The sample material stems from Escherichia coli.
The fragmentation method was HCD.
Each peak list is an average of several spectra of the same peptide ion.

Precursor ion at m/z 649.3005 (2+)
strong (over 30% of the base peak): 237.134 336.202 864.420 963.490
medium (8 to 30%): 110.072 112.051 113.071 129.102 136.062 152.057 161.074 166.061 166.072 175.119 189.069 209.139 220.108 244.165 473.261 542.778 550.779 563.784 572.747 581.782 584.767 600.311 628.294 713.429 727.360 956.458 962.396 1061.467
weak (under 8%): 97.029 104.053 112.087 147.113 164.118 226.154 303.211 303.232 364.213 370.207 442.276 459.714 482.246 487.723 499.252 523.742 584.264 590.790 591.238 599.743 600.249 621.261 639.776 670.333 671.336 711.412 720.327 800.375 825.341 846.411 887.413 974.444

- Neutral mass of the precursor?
  Computed: 1296.586 Da. Method: (m/z − 1.00728) × 2.

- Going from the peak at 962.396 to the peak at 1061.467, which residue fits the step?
  The residue matching the gap of 99.071 is valine (V), residue mass 99.068.

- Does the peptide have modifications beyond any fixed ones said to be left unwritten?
  Yes, the peptide has phosphorylation on S9.

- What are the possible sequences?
  1) VHVHVEEGS(+79.97)PK, 99%

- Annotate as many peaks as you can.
  110.072: imm(H), 129.102: y1-18, 147.113: y1, 209.139: a2, 226.154: y2-18, 237.134: b2, 244.165: y2, 336.202: b3, 370.207: y4-98, 473.261: b4, 482.246: y9-98^2, 499.252: y5-98, 550.779: y10-98^2, 600.311: parent-98^2, 628.294: y6-98, 727.360: y7-98, 825.341: y7, 864.420: y8-98, 956.458: b9-98, 962.396: y8, 963.490: y9-98, 1061.467: y9

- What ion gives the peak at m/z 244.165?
  The peak at m/z 244.165 belongs to y2, i.e. the last 2 residues (PK), charge 1+.

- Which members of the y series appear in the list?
  y1, y2, y7, y8 and y9.